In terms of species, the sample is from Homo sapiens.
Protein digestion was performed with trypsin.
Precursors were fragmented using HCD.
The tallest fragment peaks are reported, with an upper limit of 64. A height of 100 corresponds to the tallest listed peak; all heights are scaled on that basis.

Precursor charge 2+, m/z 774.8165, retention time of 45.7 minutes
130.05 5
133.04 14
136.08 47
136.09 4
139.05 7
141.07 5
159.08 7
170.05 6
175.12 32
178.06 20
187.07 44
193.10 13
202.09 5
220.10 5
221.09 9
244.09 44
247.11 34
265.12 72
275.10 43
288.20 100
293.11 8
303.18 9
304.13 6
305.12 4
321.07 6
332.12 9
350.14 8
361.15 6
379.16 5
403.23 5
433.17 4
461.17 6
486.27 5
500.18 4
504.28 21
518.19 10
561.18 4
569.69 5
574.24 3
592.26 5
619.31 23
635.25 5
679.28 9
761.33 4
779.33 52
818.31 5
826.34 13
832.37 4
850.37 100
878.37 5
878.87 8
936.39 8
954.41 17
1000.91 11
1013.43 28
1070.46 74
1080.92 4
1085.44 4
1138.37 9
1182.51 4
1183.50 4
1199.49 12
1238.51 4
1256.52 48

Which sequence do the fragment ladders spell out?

The precursor m/z of 774.8165 at charge 2+ translates to a neutral mass of 1547.618 Da.

y series (read from the C-terminus; start 19.018, water plus a proton):
y1 175.12: +156.10 = R
y2 288.20: +113.08 = L/I
y3 403.23: +115.03 = D
y4 504.28: +101.05 = T
y5 619.31: +115.03 = D
y6 779.33: +160.02 = C(+57.02)
y7 850.37: +71.04 = A
y8 1013.43: +163.06 = Y
y9 1070.46: +57.03 = G
y10 1199.49: +129.03 = E
y11 1256.52: +57.03 = G
Between the last y ion and the whole peptide (MH+): 292.11 = a gap, perhaps E + Y

b series, N-terminal end first, starting from the mass of a proton (1.007):
b2 293.11: +292.10 = a gap, perhaps E + Y
b3 350.14: +57.03 = G

Reading, N- to C-terminus: <gap 292.10>GEGYAC(cam)DTDLR (unresolved stretches are given as masses). Mass does not tell L from I, so L stands for either.

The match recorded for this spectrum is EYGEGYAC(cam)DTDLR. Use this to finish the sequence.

292.10: EY, 292.106 by calculation
The peptide's calculated mass is 1547.620 Da.

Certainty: 99%
Fragment annotation: y1 +R 175.12; y2 +L 288.20; y3 +D 403.23; y4 +T 504.28; y5 +D 619.31; y6 +C(cam) 779.33; y7 +A 850.37; y8 +Y 1013.43; y9 +G 1070.46; y10 +E 1199.49; y11 +G 1256.52; b2 +EY 293.11; b3 +G 350.14; y4-H2O 486.27; y6-H2O 761.33; y7-H2O 832.37; y11-H2O 1238.51; b2-H2O 275.10; b3-H2O 332.12; b4-H2O 461.17; b5-H2O 518.19; a2 265.12; int(GE-CO) 159.08; int(GE) 187.07; int(YG-CO) 193.10; int(YG) 221.09; int(GEG) 244.09; imm(C(cam)) 133.04; imm(Y) 136.08